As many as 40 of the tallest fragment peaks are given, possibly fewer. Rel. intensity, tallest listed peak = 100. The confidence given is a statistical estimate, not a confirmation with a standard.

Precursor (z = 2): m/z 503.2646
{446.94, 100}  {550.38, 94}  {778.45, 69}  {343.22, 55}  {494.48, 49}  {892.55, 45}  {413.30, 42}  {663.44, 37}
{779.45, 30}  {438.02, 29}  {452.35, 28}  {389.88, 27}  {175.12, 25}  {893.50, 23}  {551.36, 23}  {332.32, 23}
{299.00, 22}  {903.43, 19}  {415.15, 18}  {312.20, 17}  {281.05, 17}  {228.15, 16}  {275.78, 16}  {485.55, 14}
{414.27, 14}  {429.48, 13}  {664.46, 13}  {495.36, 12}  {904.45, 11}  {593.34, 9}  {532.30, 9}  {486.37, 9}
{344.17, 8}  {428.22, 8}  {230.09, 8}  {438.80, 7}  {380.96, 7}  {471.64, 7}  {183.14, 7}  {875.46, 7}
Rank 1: INDIHTHR
Match probability: 99%
Modified residues: none | Chemical formula: C42H68N16O13 | Monoisotopic mass: 1004.5152 Da | Mass error: -0.5 ppm | Explained intensity: 76% | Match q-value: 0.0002 | Precursor neutral mass: 1004.515 Da
Annotated peaks: {"y1+": 175.12, "b2+": 228.15, "y4++": 275.78, "y2+": 312.20, "y5++": 332.32, "b3+": 343.22, "y6-H2O++": 380.96, "y6++": 389.88, "y3+": 413.30, "y3+ M+1": 414.27, "y7++": 446.94, "prec-H2O++": 494.48, "y4-H2O+": 532.30, "y4+": 550.38, "y4+ M+1": 551.36, "b5+": 593.34, "y5+": 663.44, "y5+ M+1": 664.46, "y6+": 778.45, "y6+ M+1": 779.45, "y7-NH3+": 875.46, "y7+": 892.55, "y7+ M+1": 893.50}

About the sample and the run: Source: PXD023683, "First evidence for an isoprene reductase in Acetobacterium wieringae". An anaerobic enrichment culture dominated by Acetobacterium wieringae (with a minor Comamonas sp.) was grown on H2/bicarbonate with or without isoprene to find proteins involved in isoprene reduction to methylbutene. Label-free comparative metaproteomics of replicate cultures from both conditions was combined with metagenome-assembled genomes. Conditions of this sample: organism: enrichment culture (Acetobacterium wieringae and Comamonas sp.); material: cells; medium: H2/bicarbonate minimal medium; treatment: no isoprene; time: 10 days. The protein sample was treated with trypsin for digestion. Recorded with HCD fragmentation (instrument: Orbitrap Fusion Lumos). Expect fragment mass errors of up to 0.5 m/z.